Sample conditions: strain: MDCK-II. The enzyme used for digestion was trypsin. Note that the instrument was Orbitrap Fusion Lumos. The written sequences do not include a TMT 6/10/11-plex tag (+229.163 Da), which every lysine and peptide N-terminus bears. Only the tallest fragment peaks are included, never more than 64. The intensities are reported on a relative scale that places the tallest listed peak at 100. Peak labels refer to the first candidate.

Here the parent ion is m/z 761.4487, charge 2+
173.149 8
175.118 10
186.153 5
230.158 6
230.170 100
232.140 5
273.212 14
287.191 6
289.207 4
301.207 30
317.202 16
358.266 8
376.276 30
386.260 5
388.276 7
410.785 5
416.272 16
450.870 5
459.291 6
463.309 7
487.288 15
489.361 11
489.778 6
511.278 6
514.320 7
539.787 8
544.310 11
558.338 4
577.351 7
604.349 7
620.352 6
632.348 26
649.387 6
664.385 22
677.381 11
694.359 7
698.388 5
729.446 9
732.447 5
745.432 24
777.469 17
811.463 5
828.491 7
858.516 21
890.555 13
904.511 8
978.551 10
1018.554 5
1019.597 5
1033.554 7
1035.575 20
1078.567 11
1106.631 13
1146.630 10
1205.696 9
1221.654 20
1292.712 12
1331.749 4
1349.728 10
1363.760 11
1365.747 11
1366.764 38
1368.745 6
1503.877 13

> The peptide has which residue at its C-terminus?
K, lysine.

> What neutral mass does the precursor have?
1520.883 Da, where the mass equals 2 times (m/z − 1.00728).

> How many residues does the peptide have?
Peptide length = 10 residues.

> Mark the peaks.
y1 (376.276), y2 (463.309), y3 (577.351), y4 (664.385), y5 (777.469), y6 (890.555), y7 (1019.597), y8 (1106.631), y9 (1205.696), b1 (317.202), b2 (416.272), b4 (632.348), b5 (745.432), b6 (858.516), b9 (1146.630), y1-H2O (358.266), a1 (289.207), a2 (388.276), a4 (604.349), intact tag (230.170)

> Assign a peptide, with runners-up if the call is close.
{"SVSELLSNSK": "almost certain, 99%"}

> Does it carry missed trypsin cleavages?
None.

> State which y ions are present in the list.
y1, y2, y3, y4, y5, y6, y7, y8 and y9.

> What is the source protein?
E3 ubiquitin-protein ligase HACE1 (A0A8C0RZI8), residues 157 to 166; number of other genes with the same peptide: 5.

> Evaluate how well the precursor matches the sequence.
Calc. m/z 761.4481, error +0.8 ppm.